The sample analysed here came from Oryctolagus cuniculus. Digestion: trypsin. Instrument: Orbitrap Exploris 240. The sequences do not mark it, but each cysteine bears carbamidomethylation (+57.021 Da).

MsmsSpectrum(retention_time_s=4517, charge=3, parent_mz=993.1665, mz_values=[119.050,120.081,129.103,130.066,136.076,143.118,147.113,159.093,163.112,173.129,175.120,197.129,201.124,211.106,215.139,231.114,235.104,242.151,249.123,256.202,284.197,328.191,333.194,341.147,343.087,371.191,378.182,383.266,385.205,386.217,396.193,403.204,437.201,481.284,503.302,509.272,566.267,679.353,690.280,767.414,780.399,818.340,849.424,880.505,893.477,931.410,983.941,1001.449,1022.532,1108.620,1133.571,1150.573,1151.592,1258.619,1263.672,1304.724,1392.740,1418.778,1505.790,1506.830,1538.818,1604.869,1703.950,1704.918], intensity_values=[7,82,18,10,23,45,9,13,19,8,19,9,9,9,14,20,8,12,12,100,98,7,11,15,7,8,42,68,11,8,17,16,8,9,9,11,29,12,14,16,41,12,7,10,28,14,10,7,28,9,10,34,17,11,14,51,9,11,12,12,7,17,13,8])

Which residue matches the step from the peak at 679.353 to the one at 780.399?
The peaks are 101.046 apart, matching threonine (T) with residue mass 101.048.

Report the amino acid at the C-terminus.
Arginine (R)

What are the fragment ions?
y1 (175.120) | y3 (403.204) | y4 (566.267) | y5 (679.353) | y6 (780.399) | y7 (893.477) | y8 (1022.532) | y9 (1150.573) | y10 (1263.672) | y12 (1538.818) | b2 (249.123) | b3 (396.193) | b4 (509.272) | b7 (849.424) | y9-NH3 (1133.571) | b2-H2O (231.114) | b3-H2O (378.182) | a4 (481.284) | int(PDQ) (341.147) | int(LQE) (371.191) | imm. F (120.081) | imm. Y (136.076)

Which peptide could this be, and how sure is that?
FTFIPDQSFDQLFQLQEITLYNNR (confidence 99%)

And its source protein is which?
Oligodendrocyte-myelin glycoprotein (OMG, G1SVG8), residues 206 to 229.